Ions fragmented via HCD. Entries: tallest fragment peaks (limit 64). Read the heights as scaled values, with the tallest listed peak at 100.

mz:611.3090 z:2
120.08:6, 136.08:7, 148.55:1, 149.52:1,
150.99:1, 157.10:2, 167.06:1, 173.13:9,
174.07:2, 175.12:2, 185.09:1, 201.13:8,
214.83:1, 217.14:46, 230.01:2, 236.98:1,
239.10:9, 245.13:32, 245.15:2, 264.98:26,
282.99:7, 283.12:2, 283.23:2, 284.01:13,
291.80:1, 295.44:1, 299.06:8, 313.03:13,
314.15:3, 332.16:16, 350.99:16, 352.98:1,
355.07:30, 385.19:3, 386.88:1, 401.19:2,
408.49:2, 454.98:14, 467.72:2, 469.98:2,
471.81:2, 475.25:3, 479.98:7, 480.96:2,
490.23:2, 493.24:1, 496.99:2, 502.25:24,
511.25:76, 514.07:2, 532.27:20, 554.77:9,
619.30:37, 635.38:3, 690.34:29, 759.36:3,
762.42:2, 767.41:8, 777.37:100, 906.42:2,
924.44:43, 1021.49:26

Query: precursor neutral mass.
With 1.00728 as the proton mass, (m/z − 1.00728) × 2 = 1220.603 Da.

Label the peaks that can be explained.
y1 +R	175.12
y4 +GWG	475.25
y5 +G	532.27
y6 +S	619.30
y7 +A	690.34
y8 +S	777.37
y9 +F	924.44
y10 +P	1021.49
y10(2+)	511.25
y11(2+) +S	554.77
b2 +LS	201.13
y8-H2O	759.36
y9-H2O	906.42
y10-H2O(2+)	502.25
a2	173.13
int SP-CO	157.10
int SP	185.09
int PF-CO	217.14
int PF	245.13
int SPF-H2O	314.15
int SPF	332.16
int PFSAS	490.23
immonium F	120.08

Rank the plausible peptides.
LSPFSASGGWGR (prob. 99%)

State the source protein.
Nuclear factor erythroid 2-related factor 3 (NFE2L3, Q9Y4A8), residues 59 to 70.